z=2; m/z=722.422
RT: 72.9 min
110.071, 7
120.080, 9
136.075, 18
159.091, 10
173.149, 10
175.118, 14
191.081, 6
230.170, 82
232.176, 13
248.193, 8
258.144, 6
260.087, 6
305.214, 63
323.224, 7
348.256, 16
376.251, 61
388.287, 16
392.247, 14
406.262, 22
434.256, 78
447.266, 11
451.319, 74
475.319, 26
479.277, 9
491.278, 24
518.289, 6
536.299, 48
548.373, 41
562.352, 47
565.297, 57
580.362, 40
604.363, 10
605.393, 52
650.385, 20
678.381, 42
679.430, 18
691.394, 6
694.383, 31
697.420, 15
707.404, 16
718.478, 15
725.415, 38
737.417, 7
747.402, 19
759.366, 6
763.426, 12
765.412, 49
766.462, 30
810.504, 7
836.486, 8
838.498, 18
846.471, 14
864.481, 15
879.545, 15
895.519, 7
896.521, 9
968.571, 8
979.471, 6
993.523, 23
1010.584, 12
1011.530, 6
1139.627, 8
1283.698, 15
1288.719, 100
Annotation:
- y1 +K[+304.2071], 451.319
- y2 +E, 580.362
- y3 +V, 679.430
- y4 +S, 766.462
- y5 +L, 879.545
- y6 +M, 1010.584
- b1 +[+304.2071]-E, 434.256
- b2 +M, 565.297
- b3 +L, 678.381
- b4 +S, 765.412
- b5 +V, 864.481
- b6 +E, 993.523
- y2-H2O, 562.352
- b4-H2O, 747.402
- b5-H2O, 846.471
- a1, 406.262
- a3, 650.385
- a4, 737.417
- a5, 836.486
- intact tag, 305.214
Ranked matches:
1) [+304.2071]-EMLSVEK[+304.2071] (confidence 99%)
Chemical formula: C51[13C]14H112N10[15N]4O19S | Backbone bonds with an ion: 6 of 6 | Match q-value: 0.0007 | Source protein: Structural maintenance of chromosomes protein 1A (Smc1a, Q9CU62) | Position in protein: 339-345 | Species: Mus musculus
Probably co-isolated: [+304.2071]-AVSYLGPK[+304.2071], charge 2, m/z 721.95; its peaks: b2 475.319, y2 548.373, y3 605.393, y4 718.478, b4 725.415, b5 838.498, b6 895.519, y6 968.571

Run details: The sample was taken from Mus musculus. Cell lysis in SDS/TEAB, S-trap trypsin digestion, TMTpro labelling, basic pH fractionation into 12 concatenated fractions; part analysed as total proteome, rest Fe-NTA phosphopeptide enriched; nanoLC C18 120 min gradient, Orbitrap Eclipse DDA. Conditions of this sample: material: chondrocytes; extract: total protein (unenriched); fraction: 04. The protease here was trypsin.